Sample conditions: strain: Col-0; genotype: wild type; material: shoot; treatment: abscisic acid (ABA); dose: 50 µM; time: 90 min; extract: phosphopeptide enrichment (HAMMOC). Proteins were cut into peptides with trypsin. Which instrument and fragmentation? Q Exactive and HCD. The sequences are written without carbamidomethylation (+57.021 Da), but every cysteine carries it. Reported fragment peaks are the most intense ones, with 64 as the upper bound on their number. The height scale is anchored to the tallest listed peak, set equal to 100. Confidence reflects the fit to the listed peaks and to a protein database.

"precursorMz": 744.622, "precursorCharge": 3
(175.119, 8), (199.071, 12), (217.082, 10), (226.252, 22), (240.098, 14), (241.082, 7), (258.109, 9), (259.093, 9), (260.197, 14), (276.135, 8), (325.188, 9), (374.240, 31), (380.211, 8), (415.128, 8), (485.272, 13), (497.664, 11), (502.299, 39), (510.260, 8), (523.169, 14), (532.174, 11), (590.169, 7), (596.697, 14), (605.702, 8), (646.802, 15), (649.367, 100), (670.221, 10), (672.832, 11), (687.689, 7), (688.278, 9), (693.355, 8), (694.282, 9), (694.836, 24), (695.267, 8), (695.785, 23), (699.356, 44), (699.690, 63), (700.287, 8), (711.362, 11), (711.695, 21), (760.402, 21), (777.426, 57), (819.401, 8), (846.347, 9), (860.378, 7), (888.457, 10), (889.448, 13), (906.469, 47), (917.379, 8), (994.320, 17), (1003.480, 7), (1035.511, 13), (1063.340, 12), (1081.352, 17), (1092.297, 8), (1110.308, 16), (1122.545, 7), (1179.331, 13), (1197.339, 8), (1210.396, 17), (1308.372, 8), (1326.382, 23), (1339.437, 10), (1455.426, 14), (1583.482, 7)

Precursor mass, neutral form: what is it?
2230.844 Da; that is (m/z − 1.00728) times 3.

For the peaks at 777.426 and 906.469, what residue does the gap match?
Observed difference: 129.043. Matching residue: glutamate (E). Residue mass: 129.043.

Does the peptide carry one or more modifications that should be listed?
Affirmative: cyclisation to pyroglutamate on the N-terminus, phosphorylation on S3 and oxidation on M4.

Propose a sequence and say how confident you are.
(pyro)-QSS(ph)M(ox)EEHDSSEEQFQNLK
Estimated confidence: very likely, 90%
Lower-ranked matches: (pyro)-QS(ph)SM(ox)EEHDSSEEQFQNLK (long shot, 5%)
Localization is not certain.

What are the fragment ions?
199.071 [b2]; 217.082 [SE internal]; 240.098 [EQ-H2O internal]; 241.082 [EE-H2O internal]; 258.109 [EQ internal]; 259.093 [EE internal]; 260.197 [y2]; 276.135 [QF internal]; 325.188 [y5++]; 374.240 [y3]; 415.128 [b4-H3PO4]; 485.272 [y4-NH3]; 502.299 [y4]; 590.169 [b10-H2O++]; 649.367 [y5]; 760.402 [y6-NH3]; 777.426 [y6]; 860.378 [y14++]; 888.457 [y7-H2O]; 889.448 [y7-NH3]; 906.469 [y7]; 1035.511 [y8]; 1092.297 [b9-H2O]; 1110.308 [b9]; 1122.545 [y9]; 1179.331 [b10-H2O]; 1197.339 [b10]; 1308.372 [b11-H2O]; 1326.382 [b11]; 1455.426 [b12]; 1583.482 [b13]

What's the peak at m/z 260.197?
m/z 260.197 is due to y2, that is, the last 2 residues (LK), charge 1+.